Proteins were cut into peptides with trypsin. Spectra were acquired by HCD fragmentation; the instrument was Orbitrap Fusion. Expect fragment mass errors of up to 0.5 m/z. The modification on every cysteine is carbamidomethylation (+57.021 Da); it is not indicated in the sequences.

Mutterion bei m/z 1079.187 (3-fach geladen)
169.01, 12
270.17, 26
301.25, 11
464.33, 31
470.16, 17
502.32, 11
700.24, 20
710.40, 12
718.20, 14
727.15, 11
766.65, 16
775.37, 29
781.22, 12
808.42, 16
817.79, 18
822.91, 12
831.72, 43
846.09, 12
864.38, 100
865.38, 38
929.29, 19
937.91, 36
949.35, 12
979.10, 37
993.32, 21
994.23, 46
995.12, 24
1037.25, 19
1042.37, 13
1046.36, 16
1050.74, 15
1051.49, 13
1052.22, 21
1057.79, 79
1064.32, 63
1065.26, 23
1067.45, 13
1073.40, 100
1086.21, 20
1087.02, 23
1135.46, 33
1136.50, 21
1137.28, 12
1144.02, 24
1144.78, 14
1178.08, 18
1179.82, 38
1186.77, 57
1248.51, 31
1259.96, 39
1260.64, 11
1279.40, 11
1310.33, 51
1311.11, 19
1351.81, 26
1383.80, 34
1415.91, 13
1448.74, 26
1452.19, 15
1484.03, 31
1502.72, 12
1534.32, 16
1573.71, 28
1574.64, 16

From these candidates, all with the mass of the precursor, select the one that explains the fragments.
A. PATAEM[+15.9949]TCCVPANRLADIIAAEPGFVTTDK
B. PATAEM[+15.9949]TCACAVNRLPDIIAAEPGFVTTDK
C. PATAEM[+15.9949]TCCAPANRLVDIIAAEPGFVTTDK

B: PATAEM[+15.9949]TCACAVNRLPDIIAAEPGFVTTDK. Matched b and y ions stand at 23 for A, 29 for B and 22 for C.

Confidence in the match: 0.99
Interpreted peaks: b2 (169.01); b3 (270.17); y4 (464.33); b5 (470.16); b7-H2O (700.24); y6 (710.40); b7 (718.20); b14++ (775.37); b15-H2O++ (822.91); b15++ (831.72); y8 (864.38); y8 iso1 (865.38); b17-NH3++ or b17-H2O++ (929.29); b17++ (937.91); b9 (949.35); y18++ (979.10); y9 (993.32); b18++ (994.23); b19-NH3++ or b19-H2O++ (1042.37); b19++ (1050.74); y10 or y20++ (1064.32); prec-H2O+++ (1073.40); y11 (1135.46); y11 iso1 (1136.50); y21++ (1144.02); y22++ (1179.82); b22++ (1186.77); y12 (1248.51); y23++ (1259.96); b12 (1279.40); y24++ (1310.33); y25++ (1383.80); y27++ (1484.03); y28++ (1534.32); y15 (1573.71); y15 iso1 (1574.64)